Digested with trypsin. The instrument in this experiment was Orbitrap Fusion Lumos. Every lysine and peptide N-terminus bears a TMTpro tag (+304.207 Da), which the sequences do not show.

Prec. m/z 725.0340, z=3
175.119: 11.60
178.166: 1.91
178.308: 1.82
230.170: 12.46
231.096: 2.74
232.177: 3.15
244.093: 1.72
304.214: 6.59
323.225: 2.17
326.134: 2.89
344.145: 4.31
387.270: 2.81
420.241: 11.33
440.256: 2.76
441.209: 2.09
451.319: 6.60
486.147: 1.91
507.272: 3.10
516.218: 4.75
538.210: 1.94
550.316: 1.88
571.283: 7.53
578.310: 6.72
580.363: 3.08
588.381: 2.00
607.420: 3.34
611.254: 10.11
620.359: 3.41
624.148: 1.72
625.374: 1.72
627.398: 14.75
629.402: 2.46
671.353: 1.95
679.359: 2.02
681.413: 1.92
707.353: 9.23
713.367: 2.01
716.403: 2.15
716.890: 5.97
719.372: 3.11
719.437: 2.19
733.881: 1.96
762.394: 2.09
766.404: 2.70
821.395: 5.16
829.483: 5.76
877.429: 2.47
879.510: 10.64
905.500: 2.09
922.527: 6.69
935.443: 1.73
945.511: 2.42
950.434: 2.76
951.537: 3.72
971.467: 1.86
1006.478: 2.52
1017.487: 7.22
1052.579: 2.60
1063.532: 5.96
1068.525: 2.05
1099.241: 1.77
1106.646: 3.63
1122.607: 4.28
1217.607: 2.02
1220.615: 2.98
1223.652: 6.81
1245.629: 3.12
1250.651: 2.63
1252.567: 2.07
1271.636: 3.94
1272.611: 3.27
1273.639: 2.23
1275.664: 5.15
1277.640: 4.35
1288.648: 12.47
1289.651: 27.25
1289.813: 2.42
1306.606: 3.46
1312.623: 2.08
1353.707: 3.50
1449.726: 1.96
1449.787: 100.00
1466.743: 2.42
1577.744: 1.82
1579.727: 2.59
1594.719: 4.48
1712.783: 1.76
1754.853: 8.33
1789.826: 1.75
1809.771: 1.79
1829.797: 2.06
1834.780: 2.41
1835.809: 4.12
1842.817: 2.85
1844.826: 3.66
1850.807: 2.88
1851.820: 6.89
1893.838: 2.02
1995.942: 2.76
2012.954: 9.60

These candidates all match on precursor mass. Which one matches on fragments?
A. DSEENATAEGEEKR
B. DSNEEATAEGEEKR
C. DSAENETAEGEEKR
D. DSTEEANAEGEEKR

C = DSAENETAEGEEKR.

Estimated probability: 0.99
Labelled peaks: {"y1": 175.119, "b1": 420.241, "b4": 707.353, "y8": 1223.652, "b3": 578.310, "y5": 922.527, "y2++": 304.214, "b5": 821.395, "y7": 1122.607, "y2": 607.420, "b2": 507.272, "b6": 950.434, "y13++": 877.429, "y10": 1466.743, "y3-NH3": 719.437, "y5-NH3": 905.500, "a4": 679.359, "a3": 550.316}